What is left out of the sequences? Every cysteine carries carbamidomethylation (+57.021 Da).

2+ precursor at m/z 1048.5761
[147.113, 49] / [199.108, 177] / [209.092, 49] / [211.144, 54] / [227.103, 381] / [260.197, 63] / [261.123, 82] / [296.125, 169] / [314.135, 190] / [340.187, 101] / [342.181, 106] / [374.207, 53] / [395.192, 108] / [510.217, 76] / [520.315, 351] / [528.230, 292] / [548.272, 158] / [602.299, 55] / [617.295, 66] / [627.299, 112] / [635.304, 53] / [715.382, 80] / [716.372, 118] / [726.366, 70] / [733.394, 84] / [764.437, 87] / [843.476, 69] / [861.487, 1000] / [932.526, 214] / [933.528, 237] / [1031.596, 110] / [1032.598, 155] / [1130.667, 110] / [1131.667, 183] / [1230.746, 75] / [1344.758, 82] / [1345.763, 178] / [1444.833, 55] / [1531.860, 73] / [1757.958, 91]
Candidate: EPLPESVDVVVAPPFPYLK
Estimated confidence: high, 90%
Modified residues: none
Mass error: +6.4 ppm
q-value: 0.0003
Peak annotations: 147.113: y1, 199.108: a2, 209.092: b2-18, 211.144: int PL, 227.103: b2, 260.197: y2, 261.123: int PY, 296.125: int PES-18, 314.135: int PES, 340.187: b3, 342.181: int PPF, 374.207: int PYL, 520.315: y4, 528.230: int PESVD, 548.272: b5-18, 602.299: int PPFPY, 627.299: int PESVDV, 635.304: b6-18, 715.382: int PPFPYL, 764.437: y6, 861.487: y7, 932.526: y8, 933.528: y8 13C, 1031.596: y9, 1130.667: y10, 1344.758: y12

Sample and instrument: The biological source of the sample is Trichuris suis. Digestion was done with trypsin. Instrument of acquisition: Q Exactive.